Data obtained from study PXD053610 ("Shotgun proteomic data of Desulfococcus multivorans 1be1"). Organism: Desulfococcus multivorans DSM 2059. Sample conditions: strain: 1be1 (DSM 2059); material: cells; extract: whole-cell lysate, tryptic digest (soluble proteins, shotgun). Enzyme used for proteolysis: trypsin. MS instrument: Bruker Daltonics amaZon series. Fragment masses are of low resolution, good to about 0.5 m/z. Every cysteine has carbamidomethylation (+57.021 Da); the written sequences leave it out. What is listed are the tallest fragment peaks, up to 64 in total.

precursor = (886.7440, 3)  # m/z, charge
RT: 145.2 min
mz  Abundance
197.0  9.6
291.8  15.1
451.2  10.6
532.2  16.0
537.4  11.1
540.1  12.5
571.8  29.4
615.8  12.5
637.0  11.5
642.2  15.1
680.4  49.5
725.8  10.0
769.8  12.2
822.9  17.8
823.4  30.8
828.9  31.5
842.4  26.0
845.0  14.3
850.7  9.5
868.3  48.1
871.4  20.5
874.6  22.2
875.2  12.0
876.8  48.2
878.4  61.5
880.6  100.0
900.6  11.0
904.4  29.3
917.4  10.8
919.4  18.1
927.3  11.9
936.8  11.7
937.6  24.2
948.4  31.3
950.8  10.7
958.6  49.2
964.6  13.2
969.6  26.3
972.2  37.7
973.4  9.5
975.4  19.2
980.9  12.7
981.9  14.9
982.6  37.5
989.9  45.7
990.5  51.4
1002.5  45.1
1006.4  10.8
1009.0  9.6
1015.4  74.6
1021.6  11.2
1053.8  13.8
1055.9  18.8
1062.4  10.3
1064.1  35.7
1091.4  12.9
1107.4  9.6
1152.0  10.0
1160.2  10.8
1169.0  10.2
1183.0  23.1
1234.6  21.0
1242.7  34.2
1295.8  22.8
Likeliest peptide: IVTMSPSATNPDLTQSGDYPNFFR
Probability: 90%
Mods: none
Calculated monoisotopic mass: 2657.2432 Da
Error: -12.4 ppm
Matched intensity: 33%
Bonds covered: 11 of 23
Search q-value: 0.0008
Protein match: Branched-chain amino acid ABC transporter periplasmic protein (dsmv_0753, S7UUK5)
Species: Desulfococcus multivorans
Fragment matches: {"1015.4": "y8", "990.5": "b19^2", "680.4": "y5", "958.6": "y7", "1002.5": "b10", "972.2": "y17^2", "1064.1": "y19^2", "1242.7": "b23^2", "828.9": "y14^2", "532.2": "b5", "980.9": "b19-H2O^2", "615.8": "y10^2", "936.8": "y16^2", "1160.2": "b22-H2O^2", "451.2": "y3-H2O", "1169.0": "b22^2", "1107.4": "y20^2"}